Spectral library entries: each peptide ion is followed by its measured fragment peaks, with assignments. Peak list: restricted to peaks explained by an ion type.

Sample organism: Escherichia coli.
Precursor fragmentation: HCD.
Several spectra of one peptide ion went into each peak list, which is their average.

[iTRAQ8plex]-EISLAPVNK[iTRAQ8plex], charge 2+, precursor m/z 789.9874
305.211 26 intact tag
311.172 6 int(PVN)
406.258 9 a1
434.254 100 b1
451.317 37 y1
519.345 7 a2
547.339 33 b2
548.335 10 y2-17
565.361 18 y2
616.361 18 b3-18
634.370 29 b3
719.462 8 a4
729.446 19 b4-18
747.457 31 b4
761.483 51 y4
818.494 56 b5
832.517 18 y5
945.613 7 y6
1032.635 13 y7
1145.722 13 y8
Confidence: 0.99

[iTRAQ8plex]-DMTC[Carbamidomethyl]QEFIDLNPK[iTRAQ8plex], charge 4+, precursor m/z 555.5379
101.072 15 Imm-Q
102.055 16 Imm-E
104.053 25 Imm-M
133.043 44 Imm-C(cam)
201.124 18 int(ID-28)
228.135 6 int(LN)
229.119 16 int(ID)
233.165 17 int(FI-28)
249.124 10 int(EF-28)
258.109 13 int(QE)
261.160 7 int(FI)
274.688 63 y2^2+
277.119 5 int(EF)
289.097 13 int(C[Carbamidomethyl]Q)
305.210 17 intact tag
376.188 13 int(FID)
418.140 7 int(C[Carbamidomethyl]QE)
420.237 95 b1
451.316 67 y1
523.283 9 a2
548.370 100 y2
551.279 40 b2
634.314 23 b3-18
652.327 21 b3
812.358 9 b4
940.414 8 b5
1069.458 17 b6
1216.526 6 b7
Confidence: 0.99

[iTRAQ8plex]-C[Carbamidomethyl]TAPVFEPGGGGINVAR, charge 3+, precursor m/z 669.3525
102.056 19 Imm-E
127.087 13 int(PG-28)
155.082 22 int(PG)
169.134 32 int(PV-28)
175.120 29 y1
197.129 20 int(PV)
212.104 9 int(PGG)
246.158 10 y2
249.124 10 int(FE-28)
277.120 13 int(FE)
305.211 16 intact tag
326.146 6 int(PGGGG)
344.199 6 int(PVF)
449.252 37 y10^2+
459.271 12 y4
465.243 20 b1
548.281 12 b2-18
566.290 22 b2
609.334 13 a3
619.318 13 b3-18
629.376 7 y6
637.329 79 b3
686.398 11 y7
743.419 28 y8
800.442 74 y9
805.456 12 a5
833.451 46 b5
897.495 100 y10
952.524 6 a6
980.520 13 b6
1026.540 7 y11
1109.562 10 b7
Confidence: 0.99

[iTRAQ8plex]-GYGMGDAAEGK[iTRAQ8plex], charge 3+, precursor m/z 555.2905
102.056 30 Imm-E
104.054 62 Imm-M
136.077 38 Imm-Y
143.083 8 int(AA)
159.078 6 int(DA-28)
161.076 8 int(GM-28)
173.057 7 int(GD)
173.093 17 int(AE-28)
187.073 8 int(DA)
189.070 10 int(GM)
201.088 17 int(AE)
244.094 9 int(GDA)
304.099 10 int(MGD)
305.211 24 intact tag
361.120 9 int(GMGD)
362.233 40 b1
451.318 35 y1
497.303 17 a2
508.340 97 y2
525.299 33 b2
582.320 100 b3
619.373 16 y3-18
637.384 40 y3
685.366 8 a4
708.421 18 y4
713.360 20 b4
770.385 10 b5
885.411 86 b6
956.448 27 b7
1027.486 8 b8
Confidence: 0.99